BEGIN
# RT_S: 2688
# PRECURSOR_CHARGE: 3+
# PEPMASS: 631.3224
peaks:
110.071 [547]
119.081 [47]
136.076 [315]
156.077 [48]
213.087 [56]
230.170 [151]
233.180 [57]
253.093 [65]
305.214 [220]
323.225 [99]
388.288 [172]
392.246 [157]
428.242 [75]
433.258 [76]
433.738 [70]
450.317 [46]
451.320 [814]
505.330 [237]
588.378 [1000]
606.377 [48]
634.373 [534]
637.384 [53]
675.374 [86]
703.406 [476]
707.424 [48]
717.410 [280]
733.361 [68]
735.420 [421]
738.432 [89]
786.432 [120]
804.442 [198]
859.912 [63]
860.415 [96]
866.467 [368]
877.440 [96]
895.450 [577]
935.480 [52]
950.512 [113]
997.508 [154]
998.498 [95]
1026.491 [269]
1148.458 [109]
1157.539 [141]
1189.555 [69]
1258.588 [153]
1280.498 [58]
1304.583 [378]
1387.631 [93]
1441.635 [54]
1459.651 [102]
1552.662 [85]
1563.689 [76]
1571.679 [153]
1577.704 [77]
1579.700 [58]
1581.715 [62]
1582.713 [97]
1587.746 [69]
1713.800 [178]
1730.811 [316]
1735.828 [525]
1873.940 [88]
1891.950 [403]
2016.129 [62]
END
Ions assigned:
451.320,y1+ +K(+304.21)
588.378,y2+ +H
703.406,y3+ +D
866.467,y4+ +Y
433.738,y4++
997.508,y5+ +M
1157.539,y6+ +C(+57.02)
1258.588,y7+ +T
1387.631,y8+ +E
392.246,b1+ +(+304.21)-S
505.330,b2+ +L
634.373,b3+ +E
735.420,b4+ +T
895.450,b5+ +C(+57.02)
1026.491,b6+ +M
1189.555,b7+ +Y
1304.583,b8+ +D
1441.635,b9+ +H
717.410,b4-H2O+
877.440,b5-H2O+
606.377,a3+
707.424,a4+
998.498,a6+
1891.950,precursor+
253.093,int(DH)
110.071,imm. H
136.076,imm. Y
305.214,cleaved tag
Peptide: (+304.21)-SLETC(+57.02)MYDHK(+304.21) (firm, 99%)
Modified residues: a TMTpro tag on the N-terminus, carbamidomethylation on C5 and a TMTpro tag on K10
Formula: C69[13C]14H132N16[15N]4O25S2
Theoretical neutral mass: 1890.9465 Da
Explained intensity: 68%
Observed mass: 1890.945 Da

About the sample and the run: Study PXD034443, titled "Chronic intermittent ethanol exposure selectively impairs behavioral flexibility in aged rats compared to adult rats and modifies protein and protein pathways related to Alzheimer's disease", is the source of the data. Sample origin: Rattus norvegicus. Experimental condition: material: hippocampus; time: young adult (8 weeks old at start); tmt mix: ethanol gavage and water gavage rats; fraction: 24. Digestion enzyme: trypsin. Which instrument? Q Exactive HF.